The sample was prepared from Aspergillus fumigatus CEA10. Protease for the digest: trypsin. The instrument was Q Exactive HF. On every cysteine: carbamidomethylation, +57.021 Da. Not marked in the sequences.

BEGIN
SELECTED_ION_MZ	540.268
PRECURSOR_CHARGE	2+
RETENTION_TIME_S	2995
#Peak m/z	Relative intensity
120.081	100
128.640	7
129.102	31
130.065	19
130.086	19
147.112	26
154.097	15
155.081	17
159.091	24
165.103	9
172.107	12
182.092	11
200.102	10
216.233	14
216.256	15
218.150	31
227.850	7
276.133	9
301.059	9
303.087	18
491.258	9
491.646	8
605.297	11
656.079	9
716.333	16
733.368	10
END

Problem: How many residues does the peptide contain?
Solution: Its length is 9 residues.

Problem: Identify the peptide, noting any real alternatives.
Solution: QAFQNSWAK 99%

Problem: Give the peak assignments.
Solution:
- 120.081: F immonium
- 129.102: y1-H2O
- 218.150: y2
- 147.112: y1
- 159.091: W immonium
- 130.086: y1-NH3
- 716.333: y6-NH3
- 172.107: a2
- 605.297: y5
- 182.092: b2-H2O
- 733.368: y6
- 200.102: b2
- 276.133: internal FQ
- 491.258: y4

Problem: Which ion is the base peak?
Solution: Peak at m/z 120.081, assigned F immonium: the immonium ion of phenylalanine.

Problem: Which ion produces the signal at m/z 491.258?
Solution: m/z 491.258 is assigned as y4, that is, the last 4 residues (SWAK), charge 1+.

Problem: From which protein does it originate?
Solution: Acetyl-CoA carboxylase (CUT6, A0A9P8NP38), residues 1542 to 1550.

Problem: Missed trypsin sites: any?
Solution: No, none.